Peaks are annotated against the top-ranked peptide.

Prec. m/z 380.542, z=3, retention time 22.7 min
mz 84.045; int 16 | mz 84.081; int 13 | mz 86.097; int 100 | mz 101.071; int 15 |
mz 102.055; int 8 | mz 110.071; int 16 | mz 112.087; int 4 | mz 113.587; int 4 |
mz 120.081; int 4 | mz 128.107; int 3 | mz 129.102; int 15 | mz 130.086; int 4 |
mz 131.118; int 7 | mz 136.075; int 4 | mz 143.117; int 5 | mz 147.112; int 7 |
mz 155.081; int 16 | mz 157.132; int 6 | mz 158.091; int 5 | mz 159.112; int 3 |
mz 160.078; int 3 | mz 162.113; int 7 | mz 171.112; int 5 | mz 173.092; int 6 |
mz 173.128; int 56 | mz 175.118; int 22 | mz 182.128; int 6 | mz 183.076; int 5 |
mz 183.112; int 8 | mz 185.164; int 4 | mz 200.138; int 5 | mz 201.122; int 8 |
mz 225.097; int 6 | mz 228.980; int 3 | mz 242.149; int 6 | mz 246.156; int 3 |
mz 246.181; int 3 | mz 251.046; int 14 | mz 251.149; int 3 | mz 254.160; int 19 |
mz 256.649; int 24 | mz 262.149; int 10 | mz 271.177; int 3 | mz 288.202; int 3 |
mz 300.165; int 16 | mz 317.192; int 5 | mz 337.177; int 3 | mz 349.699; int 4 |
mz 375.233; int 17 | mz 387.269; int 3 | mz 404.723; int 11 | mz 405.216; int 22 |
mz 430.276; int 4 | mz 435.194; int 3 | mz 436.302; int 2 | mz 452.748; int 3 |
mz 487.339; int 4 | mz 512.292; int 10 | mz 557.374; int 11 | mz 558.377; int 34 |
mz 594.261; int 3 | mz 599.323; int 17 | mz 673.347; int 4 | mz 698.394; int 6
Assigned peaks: 175.118 y(1)+ | 262.149 y(2)+ | 375.233 y(3)+ | 512.292 y(4)+ | 256.649 y(4)++ | 599.323 y(5)+ | 300.165 y(5)++ | 698.394 y(6)+ | 349.699 y(6)++ | 158.091 y(1)-NH3+ | 404.723 y(7)-H2O++ | 405.216 y(7)-NH3++ | 183.076 b(2)-H2O+ | 102.055 a(1)+ | 173.092 a(2)+ | 173.128 int LS-CO | 183.112 int LS-H2O | 201.122 int LS | 225.097 int SH | 242.149 int LQ | 251.149 int HL | 84.045 imm E-H2O | 86.097 imm L/I | 101.071 imm Q | 110.071 imm H | 112.087 imm R-NH3
Putative peptide: EALQVSHLSR (99%)
Elemental formula: C48H82N16O16 | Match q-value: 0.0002 | Protein match: Metanogen output domain-containing protein (NITMOv2_2681, A0A0K2GDR8) | Location: 66-75 | Measured neutral mass: 1138.604 Da | Residues whose order the peaks leave open: E1-Q4

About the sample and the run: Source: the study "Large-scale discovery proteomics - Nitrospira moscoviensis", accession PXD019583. The material is from Nitrospira moscoviensis. Sample conditions: run type: fraction series; strain: M-1; genome: NZ_CP011801.1; material: cells; medium: NOB mineral salts medium with nitrite; setting: membrane bioreactor, steady state; extract: soluble protein fraction, high pH reversed-phase fractionated; fraction: high pH fraction 3. Digestion: trypsin. Data were collected on Q Exactive.